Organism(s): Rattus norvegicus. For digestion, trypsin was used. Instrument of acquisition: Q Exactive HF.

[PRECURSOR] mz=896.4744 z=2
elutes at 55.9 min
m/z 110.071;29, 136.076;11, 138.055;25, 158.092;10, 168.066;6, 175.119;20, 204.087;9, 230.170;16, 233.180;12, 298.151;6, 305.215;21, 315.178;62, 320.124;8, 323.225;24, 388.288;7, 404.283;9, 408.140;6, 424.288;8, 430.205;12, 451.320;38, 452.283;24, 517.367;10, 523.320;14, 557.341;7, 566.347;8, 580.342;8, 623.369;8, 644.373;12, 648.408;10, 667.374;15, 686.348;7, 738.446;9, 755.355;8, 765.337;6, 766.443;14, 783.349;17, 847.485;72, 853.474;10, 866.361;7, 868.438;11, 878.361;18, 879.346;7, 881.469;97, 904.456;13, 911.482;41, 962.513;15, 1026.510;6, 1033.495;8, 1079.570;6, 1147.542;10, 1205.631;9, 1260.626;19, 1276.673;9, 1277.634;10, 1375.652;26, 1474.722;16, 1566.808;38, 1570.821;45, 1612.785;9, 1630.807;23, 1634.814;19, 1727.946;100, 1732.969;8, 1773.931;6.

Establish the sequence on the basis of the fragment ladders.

For precursor m/z 896.4744 and charge 2+: neutral mass 1790.934 Da.

The y-ion series, read from the C-terminus, with a start of 19.018 (water plus a proton):
y1 451.320: +432.302 = K(+304.21)
y2 566.347: +115.027 = D
y? 911.482: +345.135 = an open gap
y? 1026.510: +115.028 = D
From the final y ion to the whole peptide (MH+): 765.43 = an open gap

b series, read from the N-terminus, beginning at a proton (1.007):
b1 452.283: +451.276 = F with the terminal +304.21
b2 523.320: +71.037 = A
b3 580.342: +57.022 = G
b4 667.374: +87.032 = S
b5 766.443: +99.069 = V
b6 881.469: +115.026 = D
b8 1079.570: +198.101 = a gap (could be P + T, in either order)
From the last b ion to the whole peptide (MH+, less water): 694.36 = an open gap

Between the cleavages of b 1079.570 and y 566.347, by the precursor mass: 147.03 = M(+15.99)

Reading, N- to C-terminus: [TMTpro]-FAGSVD(198.101 Da)M[Oxidation]DK[TMTpro] (unresolved stretches are given as masses).

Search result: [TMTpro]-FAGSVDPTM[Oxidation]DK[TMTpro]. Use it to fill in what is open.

198.101 Da is PT, whose residues add up to 198.100.
Calculated mass 1790.937 Da; observed 1790.934 Da.

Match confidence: very strong, 99%
Marked peaks: intact tag at 305.215, a1 at 424.288, y1 at 451.320, b1 at 452.283, b2 at 523.320, y2 at 566.347, b3 at 580.342, b4 at 667.374, a5 at 738.446, b5 at 766.443, y5-CH4SO at 847.485, a6 at 853.474, b6 at 881.469, y5 at 911.482, y6-CH4SO at 962.513, y6 at 1026.510, b8 at 1079.570, y9-CH4SO at 1205.631, y10-CH4SO at 1276.673, b10-CH4SO at 1277.634